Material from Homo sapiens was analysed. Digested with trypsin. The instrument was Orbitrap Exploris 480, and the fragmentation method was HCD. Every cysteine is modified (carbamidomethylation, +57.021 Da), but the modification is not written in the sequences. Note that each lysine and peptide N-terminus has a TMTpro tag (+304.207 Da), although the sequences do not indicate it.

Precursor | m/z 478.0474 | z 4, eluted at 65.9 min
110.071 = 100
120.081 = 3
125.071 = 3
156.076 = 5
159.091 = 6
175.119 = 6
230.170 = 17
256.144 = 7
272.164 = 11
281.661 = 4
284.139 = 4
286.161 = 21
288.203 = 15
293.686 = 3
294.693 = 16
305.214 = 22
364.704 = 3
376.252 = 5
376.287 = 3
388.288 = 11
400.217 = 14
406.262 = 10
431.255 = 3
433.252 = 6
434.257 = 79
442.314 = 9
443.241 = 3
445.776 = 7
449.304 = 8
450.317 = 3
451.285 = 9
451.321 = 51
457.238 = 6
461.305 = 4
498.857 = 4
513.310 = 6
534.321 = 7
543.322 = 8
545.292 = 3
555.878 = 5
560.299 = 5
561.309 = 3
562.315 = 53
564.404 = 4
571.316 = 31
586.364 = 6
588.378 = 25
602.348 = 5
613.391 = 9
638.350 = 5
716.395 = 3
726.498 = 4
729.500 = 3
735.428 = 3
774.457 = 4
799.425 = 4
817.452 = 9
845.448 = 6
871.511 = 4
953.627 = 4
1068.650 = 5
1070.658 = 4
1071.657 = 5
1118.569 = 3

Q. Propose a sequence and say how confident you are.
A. EHIDNIKK
Assignment confidence: very strong, 99%

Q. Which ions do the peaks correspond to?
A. y1 = 451.321, y2(2+) = 442.314, y3(2+) = 498.857, y4(2+) = 555.878, y5(2+) = 613.391, b1 = 434.257, b2 = 571.316, b2(2+) = 286.161, b4 = 799.425, b4(2+) = 400.217, b5(2+) = 457.238, a1 = 406.262, a2 = 543.322, Imm-H = 110.071, whole tag = 305.214

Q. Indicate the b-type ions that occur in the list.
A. b1, b2, b4 and b5.

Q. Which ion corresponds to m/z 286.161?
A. The peak at m/z 286.161 belongs to b2(2+), i.e. the first 2 residues (EH), charge 2+.